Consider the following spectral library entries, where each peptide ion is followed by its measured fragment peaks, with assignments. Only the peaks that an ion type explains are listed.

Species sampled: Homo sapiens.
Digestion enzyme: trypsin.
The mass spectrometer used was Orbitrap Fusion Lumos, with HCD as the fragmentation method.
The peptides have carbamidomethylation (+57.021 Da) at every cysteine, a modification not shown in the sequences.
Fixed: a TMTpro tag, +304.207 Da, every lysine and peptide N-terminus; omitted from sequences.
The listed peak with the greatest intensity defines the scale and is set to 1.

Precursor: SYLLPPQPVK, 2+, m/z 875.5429
969.605(1.000) = y6
781.479(0.634) = b4
668.394(0.564) = b3
647.442(0.460) = y3
451.320(0.204) = y1
555.310(0.197) = b2
485.306(0.156) = y6++
872.551(0.132) = y5
392.247(0.129) = b1
305.214(0.102) = whole tag
753.484(0.102) = a4
758.472(0.091) = y4-NH3
640.400(0.061) = a3
Estimated probability: 99%

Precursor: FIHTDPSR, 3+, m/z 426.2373
359.204(1.000) = y3
110.071(0.666) = immonium H
452.283(0.595) = b1
565.367(0.342) = b2
175.119(0.184) = y1
575.278(0.165) = y5
424.288(0.160) = a1
342.177(0.104) = y3-NH3
347.667(0.091) = y6-H2O++
537.372(0.088) = a2
712.337(0.087) = y6
341.193(0.082) = y3-H2O
305.214(0.073) = whole tag
120.081(0.051) = immonium F
336.130(0.039) = internal HTD-H2O
356.672(0.038) = y6++
420.234(0.035) = precursor-H2O+++
474.231(0.034) = y4
694.327(0.034) = y6-H2O
450.749(0.033) = b5-H2O++
825.421(0.031) = y7
245.124(0.030) = y2-NH3
158.092(0.028) = y1-NH3
354.141(0.028) = internal HTD
251.150(0.025) = internal IH
459.754(0.025) = b5++
351.717(0.024) = b3++
457.205(0.021) = y4-NH3
239.114(0.020) = internal HT
185.092(0.019) = internal PS
Estimated probability: 99%

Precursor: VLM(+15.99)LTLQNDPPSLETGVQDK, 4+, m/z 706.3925
566.347(1.000) = y2
451.320(0.896) = y1
694.406(0.873) = y3
664.403(0.738) = b3
737.908(0.693) = y11++
878.535(0.541) = b5
517.368(0.536) = b2
1348.748(0.452) = b9
777.487(0.395) = b4
338.702(0.332) = y3-H2O++
677.380(0.325) = y3-NH3
524.272(0.308) = internal PPSLE
404.283(0.296) = b1
860.525(0.284) = b5-H2O
991.619(0.261) = b6
951.544(0.206) = y6
850.496(0.200) = y5
264.134(0.167) = internal PPS-H2O
973.607(0.151) = b6-H2O
282.145(0.146) = internal PPS
1284.751(0.143) = b9-CH4SO
305.214(0.128) = whole tag
728.903(0.126) = y11-H2O++
793.475(0.124) = y4
1119.679(0.122) = b7
347.706(0.121) = y3++
1080.586(0.119) = y7
1331.726(0.100) = b9-NH3
Estimated probability: 99%

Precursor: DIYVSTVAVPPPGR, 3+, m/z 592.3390
523.299(1.000) = y5
696.389(0.745) = b3
693.404(0.300) = y7
533.326(0.275) = b2
965.525(0.250) = b6-H2O
795.457(0.206) = b4
426.246(0.191) = y4
136.076(0.153) = immonium Y
622.367(0.141) = y6
262.153(0.140) = y5++
864.478(0.120) = b5-H2O
506.272(0.100) = y5-NH3
420.242(0.091) = b1
305.215(0.077) = whole tag
329.193(0.067) = y3
983.535(0.067) = b6
882.489(0.055) = b5
252.135(0.052) = internal PPG
213.626(0.047) = y4++
409.219(0.045) = y4-NH3
1153.638(0.040) = b8
1154.643(0.040) = b8 isotope
175.119(0.039) = y1
312.167(0.038) = y3-NH3
792.471(0.038) = y8
893.520(0.037) = y9
Estimated probability: 99%

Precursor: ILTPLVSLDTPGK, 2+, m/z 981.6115
605.395(1.000) = y3
632.431(0.866) = b3
418.299(0.688) = b1
531.383(0.603) = b2
706.443(0.530) = y4
1330.791(0.517) = y10
1021.585(0.334) = y7
1256.779(0.288) = b9
390.304(0.256) = a1
941.637(0.253) = b6
842.567(0.215) = b5
821.468(0.198) = y5
305.214(0.171) = whole tag
1357.827(0.154) = b10
972.605(0.153) = precursor-H2O++
1120.654(0.149) = y8
451.321(0.140) = y1
1028.670(0.131) = b7
1431.836(0.121) = y11
614.421(0.100) = b3-H2O
1123.743(0.088) = b8-H2O
934.552(0.085) = y6
1544.921(0.083) = y12
604.435(0.077) = a3
814.571(0.076) = a5
508.340(0.059) = y2
Estimated probability: 99%